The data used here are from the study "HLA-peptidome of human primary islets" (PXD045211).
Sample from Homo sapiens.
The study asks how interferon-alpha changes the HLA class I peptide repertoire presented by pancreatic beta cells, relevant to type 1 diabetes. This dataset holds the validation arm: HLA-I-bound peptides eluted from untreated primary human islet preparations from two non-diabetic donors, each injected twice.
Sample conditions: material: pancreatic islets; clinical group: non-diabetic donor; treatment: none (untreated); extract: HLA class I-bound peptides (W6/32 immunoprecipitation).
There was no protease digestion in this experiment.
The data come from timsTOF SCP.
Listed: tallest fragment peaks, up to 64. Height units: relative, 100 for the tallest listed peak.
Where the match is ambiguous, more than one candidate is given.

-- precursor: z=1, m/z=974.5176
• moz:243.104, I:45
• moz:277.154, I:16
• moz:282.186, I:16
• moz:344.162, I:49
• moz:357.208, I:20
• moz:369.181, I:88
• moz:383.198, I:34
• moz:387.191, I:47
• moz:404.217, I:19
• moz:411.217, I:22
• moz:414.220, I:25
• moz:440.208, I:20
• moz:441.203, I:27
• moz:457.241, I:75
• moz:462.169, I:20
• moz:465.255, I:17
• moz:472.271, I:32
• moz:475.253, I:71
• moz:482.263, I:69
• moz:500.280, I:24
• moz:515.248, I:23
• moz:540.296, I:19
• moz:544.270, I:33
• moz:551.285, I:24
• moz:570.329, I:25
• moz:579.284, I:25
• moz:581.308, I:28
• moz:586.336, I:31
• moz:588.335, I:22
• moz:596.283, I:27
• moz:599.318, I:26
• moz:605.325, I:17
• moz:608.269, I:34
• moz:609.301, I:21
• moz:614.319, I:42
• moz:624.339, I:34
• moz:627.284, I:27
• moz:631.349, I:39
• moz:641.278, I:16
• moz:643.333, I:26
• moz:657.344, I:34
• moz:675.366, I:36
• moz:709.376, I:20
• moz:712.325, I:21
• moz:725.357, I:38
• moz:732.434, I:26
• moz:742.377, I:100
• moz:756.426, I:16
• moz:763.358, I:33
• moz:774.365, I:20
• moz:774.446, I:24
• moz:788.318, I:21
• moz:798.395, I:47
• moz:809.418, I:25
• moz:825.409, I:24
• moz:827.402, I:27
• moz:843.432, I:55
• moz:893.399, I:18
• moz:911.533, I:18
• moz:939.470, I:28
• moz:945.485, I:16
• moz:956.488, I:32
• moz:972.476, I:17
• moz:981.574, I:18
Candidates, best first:
  AEVSINQTI [0.99]
Elemental formula: C41H71N11O16
Calculated monoisotopic mass: 973.5080 Da
Precursor mass error: +2.4 ppm
Intensity explained: 44%
Bond coverage: 7 of 8
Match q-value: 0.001
Source protein: Nesprin-2 (SYNE2, Q8WXH0)
Residues: 5639-5647
Taxon: Homo sapiens
Neutral mass: 973.510 Da
Residues whose order the peaks leave open: A1-E2
Matched peaks: 344.16 = int. NQT, 369.18 = b4-H2O+, 387.19 = b4+, 457.24 = y4-H2O+, 475.25 = y4+, 482.26 = b5-H2O+, 500.28 = b5+, 570.33 = y5-H2O+, 588.34 = y5+, 614.32 = b6+, 657.34 = y6-H2O+, 675.37 = y6+, 725.36 = b7-NH3+, 742.38 = b7+, 756.43 = y7-H2O+, 774.45 = y7+, 825.41 = b8-H2O+, 843.43 = b8+, 956.49 = precursor-H2O+